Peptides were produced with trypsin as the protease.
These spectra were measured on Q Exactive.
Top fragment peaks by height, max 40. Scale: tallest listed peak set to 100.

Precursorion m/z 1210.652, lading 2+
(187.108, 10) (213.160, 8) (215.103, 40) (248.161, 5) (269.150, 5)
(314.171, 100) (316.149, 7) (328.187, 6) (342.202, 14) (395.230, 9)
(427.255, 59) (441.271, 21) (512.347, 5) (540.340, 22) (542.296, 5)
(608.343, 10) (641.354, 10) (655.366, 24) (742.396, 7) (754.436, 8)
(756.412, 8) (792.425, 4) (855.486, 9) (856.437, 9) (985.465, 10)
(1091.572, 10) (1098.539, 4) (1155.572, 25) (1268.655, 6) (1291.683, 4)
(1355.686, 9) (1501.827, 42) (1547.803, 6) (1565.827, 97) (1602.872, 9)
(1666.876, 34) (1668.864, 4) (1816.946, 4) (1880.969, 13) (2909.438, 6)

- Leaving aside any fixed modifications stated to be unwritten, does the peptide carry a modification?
  Reportable modification: yes; oxidation on M17.

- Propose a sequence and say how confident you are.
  {"DVVLLDVTPLSLGIETM(+15.99)GGVFTK": "99%"}

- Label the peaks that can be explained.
  a2 187.11
internal VL 213.16
b2 215.10
y2 248.16
b3 314.17
internal DVT 316.15
internal LDV 328.19
internal LLD 342.20
y3 395.23
b4 427.26
internal VLLD 441.27
a5 512.35
b5 540.34
y6 608.34
b6 655.37
b7 754.44
y8-CH4SO 792.43
b8 855.49
y9 985.47
y11-CH4SO 1091.57
y11 1155.57
y12 1268.66
y13-CH4SO 1291.68
y13 1355.69
y15-CH4SO 1501.83
y15-H2O 1547.80
y15 1565.83
y16-CH4SO 1602.87
y16 1666.88
y18 1880.97

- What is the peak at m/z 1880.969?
  The peak at m/z 1880.969 belongs to y18, i.e. the last 18 residues (DVTPLSLGIETMGGVFTK), charge 1+.

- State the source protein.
  Chaperone protein DnaK (dnaK, P17820), residues 358 to 380.

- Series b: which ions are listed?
  b2, b3, b4, b5, b6, b7 and b8.